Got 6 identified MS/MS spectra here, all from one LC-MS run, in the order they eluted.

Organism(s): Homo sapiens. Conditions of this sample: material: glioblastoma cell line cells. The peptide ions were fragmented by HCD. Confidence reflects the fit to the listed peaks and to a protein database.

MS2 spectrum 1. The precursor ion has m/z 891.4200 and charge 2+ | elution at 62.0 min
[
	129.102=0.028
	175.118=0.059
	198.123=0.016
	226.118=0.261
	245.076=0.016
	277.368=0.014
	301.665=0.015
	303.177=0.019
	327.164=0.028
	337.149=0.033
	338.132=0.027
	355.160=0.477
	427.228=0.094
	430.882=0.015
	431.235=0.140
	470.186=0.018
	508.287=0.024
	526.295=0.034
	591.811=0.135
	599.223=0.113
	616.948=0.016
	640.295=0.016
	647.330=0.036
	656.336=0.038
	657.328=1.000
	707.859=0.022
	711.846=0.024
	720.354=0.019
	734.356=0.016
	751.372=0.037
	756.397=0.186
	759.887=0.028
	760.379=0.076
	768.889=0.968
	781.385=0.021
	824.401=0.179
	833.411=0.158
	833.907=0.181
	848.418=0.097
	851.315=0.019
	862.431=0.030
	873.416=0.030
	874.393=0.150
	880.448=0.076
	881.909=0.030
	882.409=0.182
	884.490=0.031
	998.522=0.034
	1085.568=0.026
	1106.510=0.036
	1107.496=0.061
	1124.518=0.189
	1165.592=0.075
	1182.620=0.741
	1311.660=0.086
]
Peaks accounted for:
175.118  y_1
198.123  int PQ-28
226.118  int PQ
245.076  b_2
303.177  y_2
337.149  int EPQ-18
355.160  int EPQ
427.228  int PSNK
431.235  y_3
470.186  b_4
526.295  int PSNKV
591.811  y_10(2+)
599.223  b_5
647.330  y_11-18(2+)
656.336  y_11(2+)
657.328  y_5
711.846  y_12-17(2+)
756.397  y_6
759.887  y_13-18(2+)
760.379  y_13-17(2+)
768.889  y_13(2+)
824.401  y_14-18(2+)
833.411  y_14(2+)
833.907  y_14(2+) iso1
882.409  precursor-17(2+)
884.490  y_7
1085.568  y_9
1106.510  b_10-18
1107.496  b_10-17
1124.518  b_10
1165.592  y_10-17
1182.620  y_10
1311.660  y_11
Proposed sequence: DEPQEPSNKVPEQQR via the M+1 peak
How sure: 0.90
Residues the ladder does not order: P3-Q4, S7-N8, P11-E12

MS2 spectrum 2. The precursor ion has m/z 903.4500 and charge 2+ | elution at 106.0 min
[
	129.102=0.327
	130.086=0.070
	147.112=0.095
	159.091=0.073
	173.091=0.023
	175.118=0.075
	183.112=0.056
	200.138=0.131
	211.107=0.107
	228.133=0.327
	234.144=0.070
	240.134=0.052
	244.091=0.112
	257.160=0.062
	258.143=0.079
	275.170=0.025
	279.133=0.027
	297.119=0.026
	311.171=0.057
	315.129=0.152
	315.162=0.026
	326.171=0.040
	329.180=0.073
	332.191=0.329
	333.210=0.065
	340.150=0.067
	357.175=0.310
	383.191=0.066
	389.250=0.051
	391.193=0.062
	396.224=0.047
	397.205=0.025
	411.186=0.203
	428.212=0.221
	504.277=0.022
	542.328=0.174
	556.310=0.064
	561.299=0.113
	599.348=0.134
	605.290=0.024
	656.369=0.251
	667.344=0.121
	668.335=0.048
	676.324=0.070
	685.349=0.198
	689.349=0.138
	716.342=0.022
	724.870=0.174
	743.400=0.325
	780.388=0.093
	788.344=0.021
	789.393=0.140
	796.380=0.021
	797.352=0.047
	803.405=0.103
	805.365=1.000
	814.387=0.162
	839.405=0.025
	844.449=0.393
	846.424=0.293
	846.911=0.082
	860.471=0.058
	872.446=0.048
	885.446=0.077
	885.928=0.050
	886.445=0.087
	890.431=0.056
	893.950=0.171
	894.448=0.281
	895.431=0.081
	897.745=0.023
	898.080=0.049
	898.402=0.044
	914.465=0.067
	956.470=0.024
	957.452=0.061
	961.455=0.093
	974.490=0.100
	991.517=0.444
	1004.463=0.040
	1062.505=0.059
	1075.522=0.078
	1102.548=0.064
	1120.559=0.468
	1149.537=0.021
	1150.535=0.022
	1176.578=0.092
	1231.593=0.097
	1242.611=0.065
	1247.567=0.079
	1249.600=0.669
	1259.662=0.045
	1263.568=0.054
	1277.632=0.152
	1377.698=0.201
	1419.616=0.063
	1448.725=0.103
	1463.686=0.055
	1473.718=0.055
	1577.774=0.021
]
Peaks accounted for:
129.102  y_1-18
130.086  y_1-17
147.112  y_1
200.138  a_2
211.107  b_2-17
228.133  b_2
244.091  int NE
257.160  y_2-18
258.143  y_2-17
275.170  y_2
297.119  int NEA-18
315.129  int NEA
315.162  y_3-17
329.180  a_3
332.191  y_3
340.150  b_3-17
357.175  b_3
396.224  int PLGQ
411.186  b_4-17
428.212  b_4
542.328  y_5
556.310  b_5
599.348  y_6
656.369  y_7
667.344  b_6-18
685.349  b_6
689.349  y_13(2+)
724.870  y_14(2+)
743.400  y_8
780.388  y_15-18(2+)
789.393  y_15(2+)
796.380  b_7-18
814.387  b_7
844.449  y_9
893.950  precursor-18(2+)
894.448  precursor-17(2+)
961.455  b_8
974.490  y_10-17
991.517  y_10
1062.505  b_9
1102.548  y_11-18
1120.559  y_11
1149.537  b_10
1150.535  b_10 iso1
1231.593  y_12-18
1249.600  y_12
1263.568  b_12
1377.698  y_13
1448.725  y_14
1473.718  b_14
1577.774  y_15
Proposed sequence: LNEAKEEFTSGGPLGQK via the M+1 peak
How sure: 0.90
Residues the ladder does not order: L1-N2, P13-L14

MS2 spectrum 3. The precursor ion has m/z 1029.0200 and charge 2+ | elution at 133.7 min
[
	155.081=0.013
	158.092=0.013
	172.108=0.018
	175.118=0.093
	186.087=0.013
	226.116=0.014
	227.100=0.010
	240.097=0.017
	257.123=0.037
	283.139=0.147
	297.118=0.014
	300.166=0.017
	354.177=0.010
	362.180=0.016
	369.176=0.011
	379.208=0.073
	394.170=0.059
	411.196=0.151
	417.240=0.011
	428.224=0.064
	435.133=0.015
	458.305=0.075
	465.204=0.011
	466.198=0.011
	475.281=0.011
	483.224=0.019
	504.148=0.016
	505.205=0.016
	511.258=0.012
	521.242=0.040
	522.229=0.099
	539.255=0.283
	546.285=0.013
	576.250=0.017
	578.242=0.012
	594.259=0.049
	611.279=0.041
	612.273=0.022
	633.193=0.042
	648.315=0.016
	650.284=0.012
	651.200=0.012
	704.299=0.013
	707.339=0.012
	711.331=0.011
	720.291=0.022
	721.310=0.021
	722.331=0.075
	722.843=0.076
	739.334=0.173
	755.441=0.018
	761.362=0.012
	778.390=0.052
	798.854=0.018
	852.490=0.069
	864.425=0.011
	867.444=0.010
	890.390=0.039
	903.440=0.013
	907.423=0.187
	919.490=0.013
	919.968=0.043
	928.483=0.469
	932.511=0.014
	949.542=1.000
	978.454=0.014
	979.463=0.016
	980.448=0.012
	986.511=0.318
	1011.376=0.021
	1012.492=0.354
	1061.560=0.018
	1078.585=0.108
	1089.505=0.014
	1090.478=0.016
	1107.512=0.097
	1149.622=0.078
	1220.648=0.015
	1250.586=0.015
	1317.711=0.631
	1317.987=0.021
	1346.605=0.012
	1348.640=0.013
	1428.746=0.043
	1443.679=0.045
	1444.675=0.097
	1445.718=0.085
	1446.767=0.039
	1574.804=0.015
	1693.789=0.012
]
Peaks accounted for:
155.081  int PG
158.092  y_1-17
175.118  y_1
186.087  int GQ
226.116  int QP
227.100  int EP
257.123  int QQ
283.139  int PGQ
354.177  int QQP
369.176  int PAAE
411.196  int PGQQ
458.305  y_4
465.204  b_5-18
539.255  int PGQQQ
611.279  b_6
739.334  b_7
755.441  y_7
852.490  y_8
890.390  b_9-17
907.423  b_9
919.968  y_18-17(2+)
928.483  y_18(2+)
932.511  y_9-17
949.542  y_9
978.454  b_10
979.463  b_10 iso1
1061.560  y_10-17
1078.585  y_10
1090.478  b_11-17
1107.512  b_11
1149.622  y_11
1220.648  y_12
1317.711  y_13
1428.746  y_14-17
Proposed sequence: AEPGQQQPAAEPPPAEGLLR via the M+1 peak
How sure: 0.90
Residues the ladder does not order: A1-E2, P3-Q6, P14-E16, G17-L19

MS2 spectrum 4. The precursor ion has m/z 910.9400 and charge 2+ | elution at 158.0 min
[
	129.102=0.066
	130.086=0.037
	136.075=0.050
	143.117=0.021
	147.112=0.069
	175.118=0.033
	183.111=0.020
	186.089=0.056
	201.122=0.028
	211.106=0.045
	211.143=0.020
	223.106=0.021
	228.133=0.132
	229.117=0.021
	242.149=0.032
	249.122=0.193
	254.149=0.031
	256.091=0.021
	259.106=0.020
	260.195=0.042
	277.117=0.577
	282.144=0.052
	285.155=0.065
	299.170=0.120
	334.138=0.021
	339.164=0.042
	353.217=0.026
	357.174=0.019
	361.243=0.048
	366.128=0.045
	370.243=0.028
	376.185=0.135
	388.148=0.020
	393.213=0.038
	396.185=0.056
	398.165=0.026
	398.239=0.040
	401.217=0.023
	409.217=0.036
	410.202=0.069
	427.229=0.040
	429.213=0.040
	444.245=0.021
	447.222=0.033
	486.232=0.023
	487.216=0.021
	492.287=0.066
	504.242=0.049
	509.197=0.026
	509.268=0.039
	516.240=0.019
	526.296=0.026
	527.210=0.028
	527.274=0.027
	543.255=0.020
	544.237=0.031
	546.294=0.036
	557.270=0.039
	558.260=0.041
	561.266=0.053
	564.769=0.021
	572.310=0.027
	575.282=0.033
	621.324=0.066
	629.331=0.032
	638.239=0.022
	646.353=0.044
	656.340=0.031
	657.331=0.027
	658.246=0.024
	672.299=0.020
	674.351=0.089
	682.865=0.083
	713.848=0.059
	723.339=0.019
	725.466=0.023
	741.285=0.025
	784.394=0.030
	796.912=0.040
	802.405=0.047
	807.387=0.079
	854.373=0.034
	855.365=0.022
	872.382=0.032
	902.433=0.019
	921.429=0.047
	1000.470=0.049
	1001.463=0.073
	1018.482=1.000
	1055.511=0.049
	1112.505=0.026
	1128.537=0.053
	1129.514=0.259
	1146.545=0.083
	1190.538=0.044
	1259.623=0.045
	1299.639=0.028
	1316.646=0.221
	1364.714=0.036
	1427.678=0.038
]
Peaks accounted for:
129.102  y_1-18
130.086  y_1-17
147.112  y_1
201.122  int EV-28
211.106  int EV-18
228.133  int VQ
229.117  int EV
242.149  int LQ
249.122  a_2
259.106  b_2-18
260.195  y_2
277.117  b_2
285.155  int VQG
299.170  int QGL
339.164  int EVQ-18
357.174  int EVQ
361.243  y_3
376.185  b_3
398.165  int PNGE
398.239  int VQGL
427.229  int QGLQ
486.232  b_4-18
487.216  b_4-17
492.287  y_4
504.242  b_4
527.210  int PNGEE
543.255  b_5-18
544.237  b_5-17
561.266  b_5
564.769  y_10-18(2+)
621.324  y_5
646.353  a_6
656.340  b_6-18
658.246  int PNGEEM
674.351  b_6
713.848  y_13-18(2+)
784.394  b_7-18
802.405  b_7
807.387  y_7
921.429  y_8
1000.470  y_9-18
1001.463  y_9-17
1018.482  y_9
1128.537  y_10-18
1129.514  y_10-17
1146.545  y_10
1259.623  y_11
1316.646  y_12
1427.678  y_13-17
Proposed sequence: FEVQGLQPNGEEMTLK via the M+1 peak
How sure: 0.90
Residues the ladder does not order: F1-E2, G10-E11

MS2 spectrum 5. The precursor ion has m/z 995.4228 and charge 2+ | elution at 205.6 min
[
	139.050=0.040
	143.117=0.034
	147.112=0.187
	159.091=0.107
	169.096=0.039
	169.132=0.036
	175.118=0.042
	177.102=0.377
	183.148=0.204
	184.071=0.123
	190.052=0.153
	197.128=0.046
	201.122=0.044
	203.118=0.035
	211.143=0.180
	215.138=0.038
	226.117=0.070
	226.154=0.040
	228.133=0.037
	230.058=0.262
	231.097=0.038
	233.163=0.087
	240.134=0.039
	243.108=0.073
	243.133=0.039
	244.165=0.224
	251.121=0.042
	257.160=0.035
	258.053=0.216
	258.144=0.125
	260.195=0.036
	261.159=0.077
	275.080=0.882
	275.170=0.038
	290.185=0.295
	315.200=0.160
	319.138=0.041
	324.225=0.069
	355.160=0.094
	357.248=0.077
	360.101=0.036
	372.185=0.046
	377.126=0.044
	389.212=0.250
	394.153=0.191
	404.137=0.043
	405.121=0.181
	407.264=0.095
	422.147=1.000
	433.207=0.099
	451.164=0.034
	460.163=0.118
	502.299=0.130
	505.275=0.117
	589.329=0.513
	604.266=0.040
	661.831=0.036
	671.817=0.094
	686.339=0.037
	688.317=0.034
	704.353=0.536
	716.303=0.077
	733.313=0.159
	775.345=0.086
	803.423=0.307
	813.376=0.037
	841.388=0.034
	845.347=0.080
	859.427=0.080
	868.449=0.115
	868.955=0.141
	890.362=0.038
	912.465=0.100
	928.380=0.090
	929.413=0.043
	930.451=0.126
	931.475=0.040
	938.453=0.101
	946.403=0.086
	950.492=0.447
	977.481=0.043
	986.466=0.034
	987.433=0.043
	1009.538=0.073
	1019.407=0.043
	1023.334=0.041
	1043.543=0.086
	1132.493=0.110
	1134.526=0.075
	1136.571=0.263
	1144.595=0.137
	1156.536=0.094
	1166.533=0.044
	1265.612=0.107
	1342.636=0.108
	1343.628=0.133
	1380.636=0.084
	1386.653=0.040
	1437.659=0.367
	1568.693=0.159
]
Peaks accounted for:
147.112  y_1
159.091  immonium W
201.122  int SL
228.133  int LN
243.108  int NQ
257.160  y_2-18
258.053  b_2-17
258.144  y_2-17
275.080  b_2
275.170  y_2
372.185  y_3-17
389.212  y_3
394.153  a_3
404.137  b_3-18
405.121  b_3-17
422.147  b_3
451.164  int FMGD
502.299  y_4
589.329  y_5
686.339  y_6-18
704.353  y_6
803.423  y_7
950.492  y_8
1023.334  b_8-17
1136.571  y_9
1265.612  y_10
1380.636  y_11
1437.659  y_12
1568.693  y_13
Proposed sequence: C(+57.02)NFMGDEWFVDSLNQK
How sure: 0.99
Residues the ladder does not order: C1-N2

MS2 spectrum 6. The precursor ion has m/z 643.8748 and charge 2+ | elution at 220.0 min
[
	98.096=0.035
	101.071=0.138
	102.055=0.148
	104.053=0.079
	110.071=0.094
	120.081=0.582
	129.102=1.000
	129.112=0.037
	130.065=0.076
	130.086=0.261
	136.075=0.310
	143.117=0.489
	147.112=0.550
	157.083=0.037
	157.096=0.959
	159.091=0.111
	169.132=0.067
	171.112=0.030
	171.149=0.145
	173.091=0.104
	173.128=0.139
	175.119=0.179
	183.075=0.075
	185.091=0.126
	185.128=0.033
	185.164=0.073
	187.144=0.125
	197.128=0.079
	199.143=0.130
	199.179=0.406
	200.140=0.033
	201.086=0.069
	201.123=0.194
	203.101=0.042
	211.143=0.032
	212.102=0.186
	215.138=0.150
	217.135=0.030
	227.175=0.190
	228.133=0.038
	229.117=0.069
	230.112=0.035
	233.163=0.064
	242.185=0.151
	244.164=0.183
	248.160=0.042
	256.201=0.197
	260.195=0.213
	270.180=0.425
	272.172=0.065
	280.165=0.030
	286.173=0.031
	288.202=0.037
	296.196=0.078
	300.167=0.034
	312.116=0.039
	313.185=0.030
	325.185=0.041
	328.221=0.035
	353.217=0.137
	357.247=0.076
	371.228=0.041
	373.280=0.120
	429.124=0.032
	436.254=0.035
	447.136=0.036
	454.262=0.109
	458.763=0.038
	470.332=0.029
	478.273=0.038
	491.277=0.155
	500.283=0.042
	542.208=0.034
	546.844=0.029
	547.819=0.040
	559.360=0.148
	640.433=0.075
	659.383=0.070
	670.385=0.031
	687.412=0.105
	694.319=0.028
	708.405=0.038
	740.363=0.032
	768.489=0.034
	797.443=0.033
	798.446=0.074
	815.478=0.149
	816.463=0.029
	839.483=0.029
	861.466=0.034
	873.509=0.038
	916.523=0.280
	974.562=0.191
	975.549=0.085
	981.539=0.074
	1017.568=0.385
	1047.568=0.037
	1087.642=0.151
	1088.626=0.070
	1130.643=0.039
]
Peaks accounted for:
101.071  immonium Q
129.102  a_1
130.086  y_1-17
147.112  y_1
157.096  b_1
159.091  immonium W
185.091  int TT-18
187.144  int IT-28
197.128  int IT-18
199.179  int LI-28
203.101  int TT
212.102  int TQ-18
215.138  int IT
227.175  int LI
230.112  int TQ
242.185  a_2
260.195  y_2
270.180  b_2
300.167  int WL
353.217  b_3-18
371.228  b_3
373.280  y_3
454.262  b_4-18
458.763  y_7(2+)
500.283  y_8-18(2+)
559.360  y_4
670.385  y_5-17
687.412  y_5
798.446  y_6-17
815.478  y_6
916.523  y_7
1017.568  y_8
1130.643  y_9
Proposed sequence: (+43.01)-LITTQQWLIK
How sure: 0.99
Residues the ladder does not order: none